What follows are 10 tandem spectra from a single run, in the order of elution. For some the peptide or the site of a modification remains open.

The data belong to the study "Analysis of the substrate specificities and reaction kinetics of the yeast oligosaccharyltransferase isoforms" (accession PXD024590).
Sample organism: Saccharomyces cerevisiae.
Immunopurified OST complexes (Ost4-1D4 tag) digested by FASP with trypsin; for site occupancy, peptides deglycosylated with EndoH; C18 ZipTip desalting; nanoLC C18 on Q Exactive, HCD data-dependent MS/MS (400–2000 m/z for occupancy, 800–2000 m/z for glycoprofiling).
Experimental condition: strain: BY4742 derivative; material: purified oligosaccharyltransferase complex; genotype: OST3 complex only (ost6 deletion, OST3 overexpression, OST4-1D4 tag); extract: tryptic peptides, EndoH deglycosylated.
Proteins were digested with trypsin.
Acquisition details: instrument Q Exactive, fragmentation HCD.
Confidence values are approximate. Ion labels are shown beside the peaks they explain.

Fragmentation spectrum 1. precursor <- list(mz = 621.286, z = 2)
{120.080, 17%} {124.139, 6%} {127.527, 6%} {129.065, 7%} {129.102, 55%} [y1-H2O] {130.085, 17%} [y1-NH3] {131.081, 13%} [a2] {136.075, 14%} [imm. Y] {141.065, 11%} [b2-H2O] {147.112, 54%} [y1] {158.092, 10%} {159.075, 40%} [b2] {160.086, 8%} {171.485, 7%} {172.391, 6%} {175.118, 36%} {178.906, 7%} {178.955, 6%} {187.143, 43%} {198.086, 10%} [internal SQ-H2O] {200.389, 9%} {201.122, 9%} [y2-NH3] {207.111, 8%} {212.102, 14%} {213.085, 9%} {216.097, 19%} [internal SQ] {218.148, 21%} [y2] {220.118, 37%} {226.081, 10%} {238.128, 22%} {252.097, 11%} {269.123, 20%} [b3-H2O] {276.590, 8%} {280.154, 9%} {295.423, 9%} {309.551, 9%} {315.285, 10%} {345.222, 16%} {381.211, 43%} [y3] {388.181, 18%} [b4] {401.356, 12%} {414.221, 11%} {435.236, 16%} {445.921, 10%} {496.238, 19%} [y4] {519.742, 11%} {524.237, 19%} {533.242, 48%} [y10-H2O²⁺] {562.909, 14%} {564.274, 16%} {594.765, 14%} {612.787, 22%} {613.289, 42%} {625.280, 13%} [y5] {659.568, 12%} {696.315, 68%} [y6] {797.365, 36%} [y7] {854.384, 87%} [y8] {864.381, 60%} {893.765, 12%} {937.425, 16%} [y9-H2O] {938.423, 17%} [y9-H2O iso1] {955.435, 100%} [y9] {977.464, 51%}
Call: ASQTGTAEDYAK
Posterior probability: 99%
Competing matches: none
Bond coverage: 10 of 11
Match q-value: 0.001

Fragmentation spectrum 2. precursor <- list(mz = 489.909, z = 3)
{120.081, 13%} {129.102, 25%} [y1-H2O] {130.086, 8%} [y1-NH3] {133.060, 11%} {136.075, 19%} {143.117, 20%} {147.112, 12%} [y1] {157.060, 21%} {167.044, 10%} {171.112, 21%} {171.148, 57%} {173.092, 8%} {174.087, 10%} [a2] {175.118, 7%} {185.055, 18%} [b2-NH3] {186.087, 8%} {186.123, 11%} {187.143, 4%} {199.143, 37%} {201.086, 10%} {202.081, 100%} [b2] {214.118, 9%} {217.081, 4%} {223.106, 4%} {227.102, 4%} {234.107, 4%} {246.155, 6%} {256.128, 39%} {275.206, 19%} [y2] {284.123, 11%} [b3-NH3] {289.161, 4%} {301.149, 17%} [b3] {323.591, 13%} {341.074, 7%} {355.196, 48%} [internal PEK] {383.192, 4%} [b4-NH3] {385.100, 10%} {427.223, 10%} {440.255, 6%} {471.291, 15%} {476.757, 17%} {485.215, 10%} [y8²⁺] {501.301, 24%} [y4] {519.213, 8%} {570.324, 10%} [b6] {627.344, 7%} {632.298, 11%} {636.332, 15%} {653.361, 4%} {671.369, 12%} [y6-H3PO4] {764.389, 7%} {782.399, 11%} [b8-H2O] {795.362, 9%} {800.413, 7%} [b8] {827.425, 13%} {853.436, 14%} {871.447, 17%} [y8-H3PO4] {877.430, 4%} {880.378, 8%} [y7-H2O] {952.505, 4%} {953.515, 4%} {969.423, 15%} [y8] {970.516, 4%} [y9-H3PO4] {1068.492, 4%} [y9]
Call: SNVVVAETS(ph)PEKK
Posterior probability: 85%
Competing matches: SNVVVAET(ph)SPEKK [10%]
Positional isomers that this scan does not fully resolve.
Bond coverage: 9 of 12

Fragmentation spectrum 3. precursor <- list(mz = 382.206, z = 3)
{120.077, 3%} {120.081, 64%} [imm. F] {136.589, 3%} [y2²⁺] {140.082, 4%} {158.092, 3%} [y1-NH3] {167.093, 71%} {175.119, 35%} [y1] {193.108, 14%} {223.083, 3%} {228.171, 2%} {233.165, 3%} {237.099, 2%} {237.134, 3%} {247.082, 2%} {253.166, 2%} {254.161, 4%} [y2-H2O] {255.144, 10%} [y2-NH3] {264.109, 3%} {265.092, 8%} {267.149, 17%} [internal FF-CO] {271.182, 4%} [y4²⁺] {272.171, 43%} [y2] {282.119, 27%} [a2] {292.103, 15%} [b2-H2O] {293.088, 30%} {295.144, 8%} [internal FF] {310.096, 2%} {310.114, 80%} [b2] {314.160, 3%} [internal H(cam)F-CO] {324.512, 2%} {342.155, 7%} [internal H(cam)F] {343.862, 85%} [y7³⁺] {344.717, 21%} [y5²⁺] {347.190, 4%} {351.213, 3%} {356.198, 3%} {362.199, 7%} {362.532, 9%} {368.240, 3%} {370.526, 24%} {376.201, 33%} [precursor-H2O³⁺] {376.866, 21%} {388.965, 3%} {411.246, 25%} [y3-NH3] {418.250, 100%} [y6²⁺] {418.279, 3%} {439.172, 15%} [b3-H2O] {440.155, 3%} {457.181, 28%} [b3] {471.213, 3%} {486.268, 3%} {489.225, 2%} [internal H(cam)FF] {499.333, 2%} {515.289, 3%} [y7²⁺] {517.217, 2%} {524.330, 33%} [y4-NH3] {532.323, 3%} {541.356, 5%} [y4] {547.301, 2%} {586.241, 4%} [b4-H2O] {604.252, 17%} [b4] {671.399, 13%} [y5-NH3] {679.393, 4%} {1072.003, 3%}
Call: DH(cam)FFIRPR
Posterior probability: 65%
Competing matches: (cam)-DHFFIRPR [5%]
Positional isomers that this scan does not fully resolve.

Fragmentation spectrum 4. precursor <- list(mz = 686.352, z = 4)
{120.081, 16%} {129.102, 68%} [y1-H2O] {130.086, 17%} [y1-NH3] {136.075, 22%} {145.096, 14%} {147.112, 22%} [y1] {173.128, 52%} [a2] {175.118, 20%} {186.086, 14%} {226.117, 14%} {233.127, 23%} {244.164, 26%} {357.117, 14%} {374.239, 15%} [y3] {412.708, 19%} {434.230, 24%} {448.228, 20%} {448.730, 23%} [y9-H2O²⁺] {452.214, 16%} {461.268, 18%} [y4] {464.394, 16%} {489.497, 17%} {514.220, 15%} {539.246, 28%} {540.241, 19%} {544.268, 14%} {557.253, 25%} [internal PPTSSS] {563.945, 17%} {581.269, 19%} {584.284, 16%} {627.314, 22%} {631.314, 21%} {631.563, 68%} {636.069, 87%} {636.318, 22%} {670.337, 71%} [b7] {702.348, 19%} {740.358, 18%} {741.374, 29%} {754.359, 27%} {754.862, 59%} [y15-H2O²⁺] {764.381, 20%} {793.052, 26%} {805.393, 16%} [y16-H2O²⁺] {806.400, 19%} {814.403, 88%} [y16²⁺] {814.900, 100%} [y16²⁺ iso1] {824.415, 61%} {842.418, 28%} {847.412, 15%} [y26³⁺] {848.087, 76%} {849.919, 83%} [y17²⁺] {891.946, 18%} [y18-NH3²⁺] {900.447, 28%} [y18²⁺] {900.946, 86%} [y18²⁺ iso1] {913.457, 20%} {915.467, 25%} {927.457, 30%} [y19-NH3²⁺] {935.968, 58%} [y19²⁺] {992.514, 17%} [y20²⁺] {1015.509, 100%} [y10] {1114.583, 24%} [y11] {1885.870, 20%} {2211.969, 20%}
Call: ISPPTSSSIATATSTSHVTGTASHSNIK at M+2
Posterior probability: 90%
Competing matches: none
Bond coverage: 12 of 27
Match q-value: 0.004

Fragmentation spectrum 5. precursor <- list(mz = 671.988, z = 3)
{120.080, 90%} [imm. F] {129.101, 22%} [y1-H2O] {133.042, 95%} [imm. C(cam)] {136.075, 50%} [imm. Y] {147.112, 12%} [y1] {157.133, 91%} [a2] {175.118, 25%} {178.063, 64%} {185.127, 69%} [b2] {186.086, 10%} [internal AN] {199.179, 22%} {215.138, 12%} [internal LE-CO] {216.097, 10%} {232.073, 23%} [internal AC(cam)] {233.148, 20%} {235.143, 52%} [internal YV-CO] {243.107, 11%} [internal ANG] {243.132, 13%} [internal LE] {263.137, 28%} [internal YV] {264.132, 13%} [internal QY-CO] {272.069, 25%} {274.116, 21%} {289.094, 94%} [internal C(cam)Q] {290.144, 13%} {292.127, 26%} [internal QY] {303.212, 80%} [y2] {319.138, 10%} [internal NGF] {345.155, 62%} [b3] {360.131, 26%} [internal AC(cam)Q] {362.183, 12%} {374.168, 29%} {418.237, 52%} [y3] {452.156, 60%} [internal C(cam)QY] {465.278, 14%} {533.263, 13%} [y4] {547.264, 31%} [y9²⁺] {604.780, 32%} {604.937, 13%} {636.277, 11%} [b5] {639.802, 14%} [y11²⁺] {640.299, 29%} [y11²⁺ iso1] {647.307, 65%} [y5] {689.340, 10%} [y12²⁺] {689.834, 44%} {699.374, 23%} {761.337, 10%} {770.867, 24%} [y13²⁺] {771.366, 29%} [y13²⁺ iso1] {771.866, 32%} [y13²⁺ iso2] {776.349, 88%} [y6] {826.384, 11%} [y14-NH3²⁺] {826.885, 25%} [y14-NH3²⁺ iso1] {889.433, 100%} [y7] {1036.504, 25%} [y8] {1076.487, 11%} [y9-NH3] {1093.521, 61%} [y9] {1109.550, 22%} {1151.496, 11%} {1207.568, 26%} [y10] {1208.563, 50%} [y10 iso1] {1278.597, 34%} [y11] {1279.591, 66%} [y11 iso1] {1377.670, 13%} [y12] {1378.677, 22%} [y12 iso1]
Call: LAC(cam)QYVANGFLENDDRK at M+1
Posterior probability: 85%
Competing matches: LAC(cam)QYVAN(deam)GFLENDDRK [10%]
The 1 Da shift has two readings: isotope or deamidation.
Bond coverage: 15 of 16
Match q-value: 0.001

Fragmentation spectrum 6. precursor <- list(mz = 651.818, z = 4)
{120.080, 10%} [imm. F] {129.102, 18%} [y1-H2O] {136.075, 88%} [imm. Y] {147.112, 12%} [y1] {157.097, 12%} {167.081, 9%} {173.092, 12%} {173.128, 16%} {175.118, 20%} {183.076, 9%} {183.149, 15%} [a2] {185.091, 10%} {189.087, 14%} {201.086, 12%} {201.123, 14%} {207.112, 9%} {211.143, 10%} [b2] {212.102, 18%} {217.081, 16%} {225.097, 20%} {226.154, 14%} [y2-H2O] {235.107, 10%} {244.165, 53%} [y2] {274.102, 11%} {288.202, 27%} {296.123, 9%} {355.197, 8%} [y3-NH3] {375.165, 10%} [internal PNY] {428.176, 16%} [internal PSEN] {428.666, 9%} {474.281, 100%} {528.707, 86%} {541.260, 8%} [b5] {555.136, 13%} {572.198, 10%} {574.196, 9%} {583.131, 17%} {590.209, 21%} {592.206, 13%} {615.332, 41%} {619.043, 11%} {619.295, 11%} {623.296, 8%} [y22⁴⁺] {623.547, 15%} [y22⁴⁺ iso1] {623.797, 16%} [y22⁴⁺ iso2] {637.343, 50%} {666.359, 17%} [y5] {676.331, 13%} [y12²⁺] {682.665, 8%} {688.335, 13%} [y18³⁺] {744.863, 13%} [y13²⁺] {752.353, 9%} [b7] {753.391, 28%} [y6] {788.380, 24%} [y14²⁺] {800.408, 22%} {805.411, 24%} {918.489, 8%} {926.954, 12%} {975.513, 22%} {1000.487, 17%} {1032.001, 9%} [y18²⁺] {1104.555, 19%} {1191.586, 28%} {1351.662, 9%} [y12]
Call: LPSENPNYLSHSLSSSHSFFQPK at M+1
Posterior probability: 90%
Competing matches: none
Bond coverage: 11 of 22
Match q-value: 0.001

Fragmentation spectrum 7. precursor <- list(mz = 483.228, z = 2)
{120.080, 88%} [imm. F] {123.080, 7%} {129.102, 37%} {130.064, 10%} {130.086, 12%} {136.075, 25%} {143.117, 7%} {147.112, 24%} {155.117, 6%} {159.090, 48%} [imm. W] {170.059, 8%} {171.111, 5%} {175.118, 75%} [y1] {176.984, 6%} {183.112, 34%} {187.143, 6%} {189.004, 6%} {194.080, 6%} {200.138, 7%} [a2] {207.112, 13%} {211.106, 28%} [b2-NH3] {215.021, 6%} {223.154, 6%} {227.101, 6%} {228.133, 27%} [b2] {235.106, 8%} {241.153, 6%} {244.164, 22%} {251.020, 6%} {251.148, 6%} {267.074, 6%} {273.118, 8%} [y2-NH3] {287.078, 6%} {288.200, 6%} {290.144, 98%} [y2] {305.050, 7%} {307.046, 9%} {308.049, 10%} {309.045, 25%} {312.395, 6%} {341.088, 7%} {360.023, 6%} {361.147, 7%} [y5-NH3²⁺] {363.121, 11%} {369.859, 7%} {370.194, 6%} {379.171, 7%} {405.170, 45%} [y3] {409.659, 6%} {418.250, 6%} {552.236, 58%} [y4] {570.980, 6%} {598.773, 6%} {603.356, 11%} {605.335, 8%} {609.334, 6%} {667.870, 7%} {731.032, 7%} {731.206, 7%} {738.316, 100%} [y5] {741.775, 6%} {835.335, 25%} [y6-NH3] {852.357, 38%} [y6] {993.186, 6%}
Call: LNWFDDR
Posterior probability: 99%
Competing matches: none
Bond coverage: 6 of 6
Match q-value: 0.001

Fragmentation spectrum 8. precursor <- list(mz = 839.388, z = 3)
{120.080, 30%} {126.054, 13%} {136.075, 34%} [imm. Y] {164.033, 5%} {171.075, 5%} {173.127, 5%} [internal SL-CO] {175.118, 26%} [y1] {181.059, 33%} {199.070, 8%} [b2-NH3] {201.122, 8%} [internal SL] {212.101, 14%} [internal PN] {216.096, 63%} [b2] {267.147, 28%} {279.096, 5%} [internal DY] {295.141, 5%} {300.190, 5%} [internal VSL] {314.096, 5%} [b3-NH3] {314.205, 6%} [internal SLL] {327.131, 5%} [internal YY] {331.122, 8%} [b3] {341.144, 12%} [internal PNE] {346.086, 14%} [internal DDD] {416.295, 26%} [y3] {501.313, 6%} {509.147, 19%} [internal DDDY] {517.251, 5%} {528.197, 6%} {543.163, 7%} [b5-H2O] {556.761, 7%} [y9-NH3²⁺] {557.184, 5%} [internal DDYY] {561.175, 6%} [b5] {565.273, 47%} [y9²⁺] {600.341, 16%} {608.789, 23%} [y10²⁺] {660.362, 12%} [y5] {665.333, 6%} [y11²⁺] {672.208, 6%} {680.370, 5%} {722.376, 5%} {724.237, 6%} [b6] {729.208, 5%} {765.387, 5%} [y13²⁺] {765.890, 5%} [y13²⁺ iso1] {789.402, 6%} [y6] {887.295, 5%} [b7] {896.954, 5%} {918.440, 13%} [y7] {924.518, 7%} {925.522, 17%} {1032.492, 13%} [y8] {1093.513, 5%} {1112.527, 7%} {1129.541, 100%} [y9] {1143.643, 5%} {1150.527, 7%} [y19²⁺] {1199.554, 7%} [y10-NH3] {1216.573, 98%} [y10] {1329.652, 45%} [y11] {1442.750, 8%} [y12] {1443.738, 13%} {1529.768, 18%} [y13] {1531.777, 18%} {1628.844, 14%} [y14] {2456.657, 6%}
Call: SQDDDYYVSLLSPNEEEDIKR at M+1
Posterior probability: 99%
Competing matches: none
Bond coverage: 16 of 20
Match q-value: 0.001

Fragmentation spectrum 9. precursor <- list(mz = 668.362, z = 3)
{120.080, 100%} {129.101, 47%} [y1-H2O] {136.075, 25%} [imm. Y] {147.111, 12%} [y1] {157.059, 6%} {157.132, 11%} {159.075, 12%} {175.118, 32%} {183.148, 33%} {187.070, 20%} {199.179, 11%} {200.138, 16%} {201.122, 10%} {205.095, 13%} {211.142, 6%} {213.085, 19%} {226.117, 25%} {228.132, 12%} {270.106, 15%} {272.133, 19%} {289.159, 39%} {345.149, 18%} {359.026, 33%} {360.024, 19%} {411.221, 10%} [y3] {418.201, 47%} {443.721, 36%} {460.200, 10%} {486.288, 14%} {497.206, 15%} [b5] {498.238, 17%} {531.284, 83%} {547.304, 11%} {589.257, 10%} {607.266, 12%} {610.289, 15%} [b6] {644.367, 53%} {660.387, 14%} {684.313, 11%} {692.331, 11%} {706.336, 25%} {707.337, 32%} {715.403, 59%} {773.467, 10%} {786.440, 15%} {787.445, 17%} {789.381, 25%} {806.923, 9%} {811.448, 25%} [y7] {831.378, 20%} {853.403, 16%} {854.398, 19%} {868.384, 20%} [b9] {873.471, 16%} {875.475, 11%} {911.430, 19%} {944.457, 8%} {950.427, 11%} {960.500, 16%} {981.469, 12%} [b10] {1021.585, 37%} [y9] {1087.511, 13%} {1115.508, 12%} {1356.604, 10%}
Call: GSSHQIGSNLPISSLLTYK at M+1
Posterior probability: 90%
Competing matches: none
Bond coverage: 7 of 18
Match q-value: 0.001

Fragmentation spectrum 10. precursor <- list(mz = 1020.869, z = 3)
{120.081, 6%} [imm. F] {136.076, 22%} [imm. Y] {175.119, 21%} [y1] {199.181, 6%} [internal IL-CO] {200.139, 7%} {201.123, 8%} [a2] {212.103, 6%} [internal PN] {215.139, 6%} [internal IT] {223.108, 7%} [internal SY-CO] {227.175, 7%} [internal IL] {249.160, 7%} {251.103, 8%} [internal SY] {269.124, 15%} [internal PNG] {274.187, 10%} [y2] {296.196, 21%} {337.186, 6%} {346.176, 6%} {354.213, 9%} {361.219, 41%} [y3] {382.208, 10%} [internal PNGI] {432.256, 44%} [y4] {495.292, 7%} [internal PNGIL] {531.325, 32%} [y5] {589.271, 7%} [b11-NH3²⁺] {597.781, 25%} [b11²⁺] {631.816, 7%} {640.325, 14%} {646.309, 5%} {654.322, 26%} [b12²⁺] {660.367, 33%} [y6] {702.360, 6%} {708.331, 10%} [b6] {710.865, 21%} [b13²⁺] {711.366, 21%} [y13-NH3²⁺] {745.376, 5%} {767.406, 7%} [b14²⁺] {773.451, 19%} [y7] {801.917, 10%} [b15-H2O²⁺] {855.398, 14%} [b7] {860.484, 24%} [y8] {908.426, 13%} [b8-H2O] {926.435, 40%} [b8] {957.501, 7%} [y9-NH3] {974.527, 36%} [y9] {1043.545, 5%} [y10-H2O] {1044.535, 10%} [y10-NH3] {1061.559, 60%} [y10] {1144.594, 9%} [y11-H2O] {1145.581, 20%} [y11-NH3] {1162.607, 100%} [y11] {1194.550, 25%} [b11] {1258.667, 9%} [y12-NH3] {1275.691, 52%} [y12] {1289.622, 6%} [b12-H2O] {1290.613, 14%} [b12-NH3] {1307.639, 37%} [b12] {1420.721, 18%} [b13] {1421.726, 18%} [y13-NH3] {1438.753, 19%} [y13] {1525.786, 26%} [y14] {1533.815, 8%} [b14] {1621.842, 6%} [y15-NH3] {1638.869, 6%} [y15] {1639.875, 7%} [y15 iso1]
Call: EVNDLHFAPNGILLSYITSNSLEVASVR at M+2
Posterior probability: 99%
Competing matches: none
Bond coverage: 20 of 27
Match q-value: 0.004